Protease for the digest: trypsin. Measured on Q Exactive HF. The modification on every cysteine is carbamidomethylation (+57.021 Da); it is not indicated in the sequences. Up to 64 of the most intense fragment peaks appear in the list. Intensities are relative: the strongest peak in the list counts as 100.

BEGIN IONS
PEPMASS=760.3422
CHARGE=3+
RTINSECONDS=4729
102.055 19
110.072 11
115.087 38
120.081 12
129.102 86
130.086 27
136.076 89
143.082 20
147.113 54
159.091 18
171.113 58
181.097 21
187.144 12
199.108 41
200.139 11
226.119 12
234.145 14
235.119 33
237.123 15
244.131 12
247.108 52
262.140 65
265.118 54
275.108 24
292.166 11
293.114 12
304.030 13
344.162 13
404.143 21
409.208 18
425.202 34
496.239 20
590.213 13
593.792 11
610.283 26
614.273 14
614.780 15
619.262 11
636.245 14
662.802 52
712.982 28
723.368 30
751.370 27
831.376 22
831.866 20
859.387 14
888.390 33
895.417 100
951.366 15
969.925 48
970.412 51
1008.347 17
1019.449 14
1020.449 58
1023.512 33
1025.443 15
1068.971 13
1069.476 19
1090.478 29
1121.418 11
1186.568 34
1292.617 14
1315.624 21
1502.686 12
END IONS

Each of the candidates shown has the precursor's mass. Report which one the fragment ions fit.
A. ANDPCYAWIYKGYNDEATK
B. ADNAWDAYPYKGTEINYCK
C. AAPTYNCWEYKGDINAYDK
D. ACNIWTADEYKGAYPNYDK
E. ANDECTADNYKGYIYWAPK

C
Ion types: b and y; matched: 1 for A, 1 for B, 17 for C, 3 for D and 1 for E.

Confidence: 99%
Identified fragments: 102.06 is imm E, 115.09 is a2+, 129.10 is y1-H2O+, 130.09 is y1-NH3+, 136.08 is imm Y, 143.08 is b2+, 147.11 is y1+, 159.09 is imm W, 171.11 is internal PT-CO, 181.10 is internal PT-H2O, 199.11 is internal PT, 237.12 is internal TY-CO, 244.13 is y2-H2O+, 247.11 is internal TY-H2O, 262.14 is y2+, 265.12 is internal TY, 292.17 is internal YK, 293.11 is internal EY, 425.20 is y3+, 496.24 is y4+, 593.79 is y10++, 610.28 is y5+, 636.25 is internal PTYNC, 712.98 is y17+++, 723.37 is y6+, 831.38 is y13++, 888.39 is y14++, 895.42 is y8+, 969.93 is y15++, 1020.45 is y16++, 1023.51 is y9+, 1068.97 is y17++, 1069.48 is y17++ M+1, 1186.57 is y10+, 1315.62 is y11+